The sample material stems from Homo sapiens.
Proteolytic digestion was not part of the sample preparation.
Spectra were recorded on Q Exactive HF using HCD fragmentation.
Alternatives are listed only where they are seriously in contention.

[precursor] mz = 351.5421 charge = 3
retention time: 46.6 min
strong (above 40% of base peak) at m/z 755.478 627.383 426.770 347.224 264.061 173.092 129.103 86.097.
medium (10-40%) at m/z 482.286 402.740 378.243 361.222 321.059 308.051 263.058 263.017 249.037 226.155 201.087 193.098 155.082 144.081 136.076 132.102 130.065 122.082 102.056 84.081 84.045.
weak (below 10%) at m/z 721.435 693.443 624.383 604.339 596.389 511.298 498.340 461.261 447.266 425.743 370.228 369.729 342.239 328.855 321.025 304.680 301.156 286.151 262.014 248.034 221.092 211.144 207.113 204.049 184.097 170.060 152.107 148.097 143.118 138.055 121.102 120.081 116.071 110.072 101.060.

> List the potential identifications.
AEPKERPLL (prob. 99%)

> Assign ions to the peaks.
a2 173.092, y7^2 426.770, imm L/I 86.097, y5 627.383, y6 755.478, imm E 102.056, b2 201.087, y8-H2O^2 482.286, y1 132.102, imm E-H2O 84.045, imm K-NH3 84.081, y6^2 378.243, y4 498.340, internal-PKERPL 721.435, y6-NH3^2 369.729, b8^2 461.261, internal-PKER 511.298, y3 342.239